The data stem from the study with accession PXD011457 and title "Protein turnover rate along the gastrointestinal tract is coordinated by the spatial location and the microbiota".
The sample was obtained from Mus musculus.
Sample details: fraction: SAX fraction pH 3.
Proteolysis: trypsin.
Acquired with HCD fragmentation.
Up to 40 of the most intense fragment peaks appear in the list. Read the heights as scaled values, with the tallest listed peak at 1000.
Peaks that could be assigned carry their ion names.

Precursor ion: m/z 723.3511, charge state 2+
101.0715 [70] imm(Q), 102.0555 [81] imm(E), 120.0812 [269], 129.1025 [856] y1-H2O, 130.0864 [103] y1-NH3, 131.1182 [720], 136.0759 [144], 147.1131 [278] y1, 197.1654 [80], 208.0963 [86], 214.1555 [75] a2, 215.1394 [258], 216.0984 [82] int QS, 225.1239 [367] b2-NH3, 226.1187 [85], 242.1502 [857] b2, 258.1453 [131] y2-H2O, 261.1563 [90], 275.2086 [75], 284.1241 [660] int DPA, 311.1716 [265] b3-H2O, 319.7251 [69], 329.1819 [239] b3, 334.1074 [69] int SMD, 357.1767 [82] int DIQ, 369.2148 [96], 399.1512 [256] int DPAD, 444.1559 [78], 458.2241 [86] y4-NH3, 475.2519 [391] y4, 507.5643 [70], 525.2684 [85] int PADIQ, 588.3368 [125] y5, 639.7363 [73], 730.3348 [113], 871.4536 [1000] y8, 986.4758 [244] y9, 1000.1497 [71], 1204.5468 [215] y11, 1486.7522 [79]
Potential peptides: {"IQSMDPADIQAEK": "99%"}
Modifications: none
Theoretical neutral mass: 1444.6868 Da
Error: +0.6 ppm
Share of listed intensity explained: 73%
Organism: Mus musculus
Order not fixed by the main ion series: I1-Q2, P6-D8, Q10-E12